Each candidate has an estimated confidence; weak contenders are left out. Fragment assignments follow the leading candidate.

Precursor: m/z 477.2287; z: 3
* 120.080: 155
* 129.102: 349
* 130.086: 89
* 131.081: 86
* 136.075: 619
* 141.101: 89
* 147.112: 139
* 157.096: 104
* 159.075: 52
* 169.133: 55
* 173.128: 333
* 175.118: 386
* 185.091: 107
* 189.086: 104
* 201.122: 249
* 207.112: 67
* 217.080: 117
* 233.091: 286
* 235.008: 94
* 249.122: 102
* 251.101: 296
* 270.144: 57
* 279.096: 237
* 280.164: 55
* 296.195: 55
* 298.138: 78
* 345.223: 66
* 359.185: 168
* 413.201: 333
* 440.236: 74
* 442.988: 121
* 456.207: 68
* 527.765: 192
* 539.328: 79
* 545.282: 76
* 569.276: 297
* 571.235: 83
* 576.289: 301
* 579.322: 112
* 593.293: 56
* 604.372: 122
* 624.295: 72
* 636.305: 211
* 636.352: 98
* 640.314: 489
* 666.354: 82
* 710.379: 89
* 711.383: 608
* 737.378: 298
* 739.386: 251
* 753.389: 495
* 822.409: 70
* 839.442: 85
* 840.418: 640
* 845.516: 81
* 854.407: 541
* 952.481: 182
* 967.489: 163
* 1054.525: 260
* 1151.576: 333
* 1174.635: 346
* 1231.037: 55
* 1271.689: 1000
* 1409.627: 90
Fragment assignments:
175.12: y1
440.24: y3
569.28: y4
640.31: y5
739.39: y6
854.41: y7
967.49: y8
1054.53: y9
527.77: y9 2+
1151.58: y10
576.29: y10 2+
279.10: b2
251.10: a2
413.20: int. DPSI
136.08: imm(Y)
Candidates:
1. YDPSIDVAEQHR	99%
Theoretical neutral mass: 1428.6634 Da
Intensity explained: 37%
Bond coverage: 9 of 11

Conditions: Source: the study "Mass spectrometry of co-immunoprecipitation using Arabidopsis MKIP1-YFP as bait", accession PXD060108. organism=Arabidopsis thaliana. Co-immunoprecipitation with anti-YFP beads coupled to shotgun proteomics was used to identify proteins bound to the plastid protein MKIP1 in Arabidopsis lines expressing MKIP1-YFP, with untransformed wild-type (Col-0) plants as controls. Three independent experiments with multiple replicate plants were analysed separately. Experimental condition: strain: Col-0; extract: anti-YFP co-immunoprecipitate. Digestion protease: trypsin. MS instrument: Q Exactive. Fragment peaks have been charge-reduced to 1+ wherever their charge could be determined.